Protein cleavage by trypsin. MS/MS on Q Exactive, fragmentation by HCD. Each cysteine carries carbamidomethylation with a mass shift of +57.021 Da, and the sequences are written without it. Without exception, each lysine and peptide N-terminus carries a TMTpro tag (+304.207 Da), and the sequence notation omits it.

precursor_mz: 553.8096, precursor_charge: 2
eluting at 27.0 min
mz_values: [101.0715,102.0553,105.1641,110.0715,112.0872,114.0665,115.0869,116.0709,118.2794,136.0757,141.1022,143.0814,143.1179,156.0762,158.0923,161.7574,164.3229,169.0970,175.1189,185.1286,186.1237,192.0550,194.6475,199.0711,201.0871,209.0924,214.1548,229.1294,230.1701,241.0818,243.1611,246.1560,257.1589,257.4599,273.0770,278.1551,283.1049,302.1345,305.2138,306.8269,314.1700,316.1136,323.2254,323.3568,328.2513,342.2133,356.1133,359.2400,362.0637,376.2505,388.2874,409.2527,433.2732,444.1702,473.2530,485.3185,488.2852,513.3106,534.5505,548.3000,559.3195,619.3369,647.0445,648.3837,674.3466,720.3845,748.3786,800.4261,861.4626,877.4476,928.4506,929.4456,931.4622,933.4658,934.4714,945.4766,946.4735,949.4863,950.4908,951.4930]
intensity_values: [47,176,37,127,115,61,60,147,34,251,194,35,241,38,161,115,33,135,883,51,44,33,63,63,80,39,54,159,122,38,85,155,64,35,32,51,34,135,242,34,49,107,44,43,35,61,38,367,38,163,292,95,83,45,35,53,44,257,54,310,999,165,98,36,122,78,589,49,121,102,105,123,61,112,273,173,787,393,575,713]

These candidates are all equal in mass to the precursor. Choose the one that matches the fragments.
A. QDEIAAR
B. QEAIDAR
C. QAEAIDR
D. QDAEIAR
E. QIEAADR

Candidate D: QDAEIAR.

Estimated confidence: 0.99
Peaks accounted for: y1+ = 175.1189, y2+ = 246.1560, y3+ = 359.2400, y4+ = 488.2852, y5+ = 559.3195, y6+ = 674.3466, b1+ = 433.2732, b2+ = 548.3000, b3+ = 619.3369, b4+ = 748.3786, b5+ = 861.4626, y1-NH3+ = 158.0923, y2-NH3+ = 229.1294, y3-NH3+ = 342.2133, a4+ = 720.3845, int. AEI = 314.1700, int. DAE = 316.1136, Imm-Q = 101.0715, Imm-E = 102.0553, Imm-R-NH3 = 112.0872, whole tag = 305.2138